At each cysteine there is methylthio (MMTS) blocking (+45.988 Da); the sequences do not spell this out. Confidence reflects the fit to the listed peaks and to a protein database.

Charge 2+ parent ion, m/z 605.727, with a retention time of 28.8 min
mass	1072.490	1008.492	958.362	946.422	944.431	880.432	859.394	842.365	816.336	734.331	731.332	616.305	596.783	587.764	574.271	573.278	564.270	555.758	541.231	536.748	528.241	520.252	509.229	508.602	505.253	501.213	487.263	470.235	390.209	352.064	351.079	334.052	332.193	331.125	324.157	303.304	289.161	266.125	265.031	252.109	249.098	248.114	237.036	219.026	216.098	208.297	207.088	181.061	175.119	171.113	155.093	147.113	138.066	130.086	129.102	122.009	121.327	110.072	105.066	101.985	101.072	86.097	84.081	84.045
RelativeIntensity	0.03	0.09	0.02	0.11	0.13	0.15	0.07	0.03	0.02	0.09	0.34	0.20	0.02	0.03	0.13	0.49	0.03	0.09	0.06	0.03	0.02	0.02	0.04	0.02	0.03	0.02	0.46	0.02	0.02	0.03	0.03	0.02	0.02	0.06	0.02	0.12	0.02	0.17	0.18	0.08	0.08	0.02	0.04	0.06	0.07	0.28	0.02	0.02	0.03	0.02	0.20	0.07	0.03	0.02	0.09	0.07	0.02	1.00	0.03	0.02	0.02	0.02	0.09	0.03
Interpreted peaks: 175.119 -> y1 | 289.161 -> y2 | 390.209 -> y3 | 487.263 -> y4 | 616.305 -> y5 | 731.332 -> y6 | 859.394 -> y7 | 946.422 -> y8 | 265.031 -> b2 | 352.064 -> b3 | 470.235 -> y4-NH3 | 842.365 -> y7-NH3 | 334.052 -> b3-H2O | 122.009 -> a1 | 237.036 -> a2 | 331.125 -> int(DSQ) | 84.045 -> imm. E-H2O | 101.072 -> imm. Q
Peptide: CDSQDEPTNR [99%]
Modifications: only the fixed ones; Calculated monoisotopic mass: 1209.4390 Da; Protein's organism: Mus musculus; Residues whose order the peaks leave open: C1-D2

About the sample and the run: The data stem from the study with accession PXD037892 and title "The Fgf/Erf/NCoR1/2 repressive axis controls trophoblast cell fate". The sample was prepared from Mus musculus. Recorded for this sample: strain: TSGFP trophoblast stem cell line; material: trophoblast stem cells; genotype: Tbl1x-3xFlag overexpression; treatment: PD0325901; dose: 3 µM; extract: anti-FLAG co-immunoprecipitation of nuclear extract, on-bead digest; method: Q Exactive HF. The sample was digested using trypsin. Fragmentation: HCD.